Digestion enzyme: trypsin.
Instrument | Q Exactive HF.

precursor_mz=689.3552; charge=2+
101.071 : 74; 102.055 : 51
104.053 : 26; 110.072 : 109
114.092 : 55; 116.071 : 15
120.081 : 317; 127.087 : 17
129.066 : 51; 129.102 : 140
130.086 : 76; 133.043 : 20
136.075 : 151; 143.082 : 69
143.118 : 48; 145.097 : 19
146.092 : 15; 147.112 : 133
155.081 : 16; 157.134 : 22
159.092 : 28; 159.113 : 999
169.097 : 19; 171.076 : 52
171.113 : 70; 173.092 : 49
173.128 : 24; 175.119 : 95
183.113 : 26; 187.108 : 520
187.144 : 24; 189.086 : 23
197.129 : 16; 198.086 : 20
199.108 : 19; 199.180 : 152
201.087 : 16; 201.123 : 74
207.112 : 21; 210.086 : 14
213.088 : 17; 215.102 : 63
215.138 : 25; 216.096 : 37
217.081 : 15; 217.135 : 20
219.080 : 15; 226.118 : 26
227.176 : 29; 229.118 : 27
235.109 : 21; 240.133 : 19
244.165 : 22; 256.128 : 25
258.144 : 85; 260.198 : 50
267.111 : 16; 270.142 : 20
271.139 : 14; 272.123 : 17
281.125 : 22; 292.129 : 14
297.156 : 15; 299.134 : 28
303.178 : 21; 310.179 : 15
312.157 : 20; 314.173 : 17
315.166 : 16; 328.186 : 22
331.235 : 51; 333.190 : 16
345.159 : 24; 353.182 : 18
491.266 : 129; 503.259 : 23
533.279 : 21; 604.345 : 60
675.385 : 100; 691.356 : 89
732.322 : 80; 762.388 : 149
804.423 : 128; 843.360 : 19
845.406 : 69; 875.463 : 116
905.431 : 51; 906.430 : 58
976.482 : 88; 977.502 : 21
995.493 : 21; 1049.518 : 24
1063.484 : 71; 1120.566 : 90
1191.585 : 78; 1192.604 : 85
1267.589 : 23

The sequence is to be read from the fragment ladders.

The precursor is at m/z 689.3552, its charge is 2+, and its neutral mass is 1376.696 Da.

y-ion ladder, read starting at the C-terminus, from H2O plus a proton (19.018):
y1 147.112: +128.094 = K
y2 260.198: +113.086 = L/I
y3 331.235: +71.037 = A
y4 491.266: +160.031 = C(+57.02)
y5 604.345: +113.079 = L/I
y6 675.385: +71.040 = A
y7 804.423: +129.038 = E
y8 875.463: +71.040 = A
y ion 1120.566: +245.103 = a gap that could be M + N
Step from the final y ion to the whole peptide (MH+): 257.14 = a gap that could be E + K, or R + T

b series, reading in from the N-terminus, initial value a proton (1.007):
b2 187.108: +186.101 = a gap that could be S + V
b3 258.144: +71.036 = A
b4 315.166: +57.022 = G

Joining the ladders at b 315.166 and y 875.463: 188.08 = a gap that could be G + M, or S + T

That gives (186.101 Da)AG(188.08 Da)AEALC[+57.0215]ALK; these steps do not settle the rest. I and L are not distinguished.

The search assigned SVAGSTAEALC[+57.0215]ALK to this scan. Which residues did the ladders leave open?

Gap 186.101 -> SV (186.100)
Gap 188.08 -> ST (188.080)
The whole peptide comes to 1376.697 Da, against 1376.696 measured.

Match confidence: secure
What each peak is: a2 159.113, b2 187.108, y1-H2O 129.102, y1 147.112, y4 491.266, y7 804.423, y8 875.463, y6 675.385, y11 1120.566, b3 258.144, y1-NH3 130.086, int(AG-CO) 101.071, int(VA) 171.113, y5 604.345, int(ST-H2O) 171.076, imm. E 102.055, y3 331.235, int(AG) 129.066, y2 260.198, int(TA) 173.092, int(VA-CO) 143.118, int(AGS) 216.096, int(ALC[+57.0215]) 345.159, int(ST) 189.086, imm. C(cam) 133.043, int(AGS-H2O) 198.086, b3-H2O 240.133, b2-H2O 169.097, int(TA-CO) 145.097, int(EAL) 314.173, int(AEA) 272.123, b4 315.166, int(TA-H2O) 155.081, int(AE) 201.087, b4-H2O 297.156